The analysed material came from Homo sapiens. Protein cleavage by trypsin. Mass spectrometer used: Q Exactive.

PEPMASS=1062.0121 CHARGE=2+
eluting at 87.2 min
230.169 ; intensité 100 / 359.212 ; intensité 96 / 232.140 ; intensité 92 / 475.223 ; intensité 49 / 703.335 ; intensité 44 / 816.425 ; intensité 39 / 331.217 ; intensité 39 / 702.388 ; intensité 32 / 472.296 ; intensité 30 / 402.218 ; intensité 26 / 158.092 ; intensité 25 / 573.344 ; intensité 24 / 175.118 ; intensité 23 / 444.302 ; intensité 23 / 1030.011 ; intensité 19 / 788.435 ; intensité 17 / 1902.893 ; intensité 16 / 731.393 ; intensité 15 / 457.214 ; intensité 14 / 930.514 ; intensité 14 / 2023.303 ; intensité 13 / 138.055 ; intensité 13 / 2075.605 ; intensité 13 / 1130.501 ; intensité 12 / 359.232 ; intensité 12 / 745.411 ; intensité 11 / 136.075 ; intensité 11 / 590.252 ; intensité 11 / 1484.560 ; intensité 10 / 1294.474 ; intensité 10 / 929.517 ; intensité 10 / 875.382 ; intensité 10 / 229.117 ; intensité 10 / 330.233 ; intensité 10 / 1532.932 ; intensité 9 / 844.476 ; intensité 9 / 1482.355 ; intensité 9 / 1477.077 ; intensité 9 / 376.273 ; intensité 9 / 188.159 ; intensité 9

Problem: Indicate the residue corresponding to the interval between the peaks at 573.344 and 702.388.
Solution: Here the gap is 129.044, a match for glutamate (E) with its residue mass of 129.043.

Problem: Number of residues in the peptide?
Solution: Number of residues: 17.

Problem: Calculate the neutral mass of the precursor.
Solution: The value is 2122.010 Da, the product of (m/z − 1.00728) and 2.

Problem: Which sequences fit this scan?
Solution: (tmt)-EITENLM(ox)ATGDLDQDGR, probability 99%

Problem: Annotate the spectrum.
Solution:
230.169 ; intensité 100 whole tag / 359.212 ; intensité 96 b(1)+ / 232.140 ; intensité 92 y(2)+ / 475.223 ; intensité 49 y(4)+ / 703.335 ; intensité 44 y(6)+ / 816.425 ; intensité 39 b(5)+ / 331.217 ; intensité 39 a(1)+ / 702.388 ; intensité 32 b(4)+ / 472.296 ; intensité 30 b(2)+ / 402.218 ; intensité 26 ? / 158.092 ; intensité 25 y(1)-NH3+ / 573.344 ; intensité 24 b(3)+ / 175.118 ; intensité 23 y(1)+ / 444.302 ; intensité 23 a(2)+ / 1030.011 ; intensité 19 parent-CH4SO++ / 788.435 ; intensité 17 a(5)+ / 1902.893 ; intensité 16 ? / 731.393 ; intensité 15 ? / 457.214 ; intensité 14 y(4)-H2O+ / 930.514 ; intensité 14 ? / 2023.303 ; intensité 13 ? / 138.055 ; intensité 13 ? / 2075.605 ; intensité 13 ? / 1130.501 ; intensité 12 y(11)-CH4SO+ / 359.232 ; intensité 12 ? / 745.411 ; intensité 11 ? / 136.075 ; intensité 11 ? / 590.252 ; intensité 11 y(5)+ / 1484.560 ; intensité 10 ? / 1294.474 ; intensité 10 ? / 929.517 ; intensité 10 b(6)+ / 875.382 ; intensité 10 y(8)+ / 229.117 ; intensité 10 internal DL / 330.233 ; intensité 10 ? / 1532.932 ; intensité 9 ? / 844.476 ; intensité 9 ? / 1482.355 ; intensité 9 ? / 1477.077 ; intensité 9 ? / 376.273 ; intensité 9 ? / 188.159 ; intensité 9 ?

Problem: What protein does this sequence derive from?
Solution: Plastin-2 (LCP1, P13796), residues 52 to 68.